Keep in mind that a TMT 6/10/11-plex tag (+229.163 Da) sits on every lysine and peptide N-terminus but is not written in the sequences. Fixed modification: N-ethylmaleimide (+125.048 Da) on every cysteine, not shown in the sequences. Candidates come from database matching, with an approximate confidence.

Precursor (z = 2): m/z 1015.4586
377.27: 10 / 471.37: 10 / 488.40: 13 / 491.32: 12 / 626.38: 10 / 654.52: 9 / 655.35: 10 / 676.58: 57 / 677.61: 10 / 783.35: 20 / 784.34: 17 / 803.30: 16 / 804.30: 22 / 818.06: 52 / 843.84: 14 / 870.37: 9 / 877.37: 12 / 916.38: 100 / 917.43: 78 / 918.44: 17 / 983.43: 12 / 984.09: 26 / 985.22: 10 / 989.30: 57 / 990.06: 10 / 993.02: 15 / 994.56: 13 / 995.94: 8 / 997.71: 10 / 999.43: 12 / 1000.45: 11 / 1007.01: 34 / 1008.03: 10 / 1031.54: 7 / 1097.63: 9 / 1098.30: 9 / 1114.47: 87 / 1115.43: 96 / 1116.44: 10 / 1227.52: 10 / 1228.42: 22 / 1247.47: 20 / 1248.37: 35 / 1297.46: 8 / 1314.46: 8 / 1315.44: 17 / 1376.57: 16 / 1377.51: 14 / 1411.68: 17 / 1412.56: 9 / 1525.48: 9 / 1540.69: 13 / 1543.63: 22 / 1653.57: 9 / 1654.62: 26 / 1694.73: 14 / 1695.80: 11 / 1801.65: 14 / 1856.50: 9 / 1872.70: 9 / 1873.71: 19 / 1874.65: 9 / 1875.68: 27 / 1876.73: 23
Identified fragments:
- b1, 377.27
- b2, 491.32
- a3, 626.38
- b4, 783.35
- y6, 803.30
- b5, 870.37
- y7, 916.38
- b6, 999.43
- y8, 1031.54
- b7, 1114.47
- b8, 1227.52
- y10, 1247.47
- b9-NH3, 1297.46
- b9, 1314.46
- y11, 1376.57
- y11+i, 1377.51
- y13, 1653.57
Sequence: FNYESEDISCPSER - 99%
Mods: only the fixed ones | Formula: C84[13C]4H129N20[15N]O32S | Calculated monoisotopic mass: 2028.8938 Da | Precursor error: +4.4 ppm | Explained intensity: 28% | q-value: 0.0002 | From protein: Anoctamin-6 (Ano6, Q6P9J9) | Observed mass: 2028.903 Da | Residues whose order the peaks leave open: C10-R14

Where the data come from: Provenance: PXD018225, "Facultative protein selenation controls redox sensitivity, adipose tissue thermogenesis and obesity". Organism(s): Mus musculus. The sample was digested using trypsin. Instrument = LTQ Orbitrap Velos; fragmentation = CID. Fragment masses are of low resolution, good to about 0.5 m/z.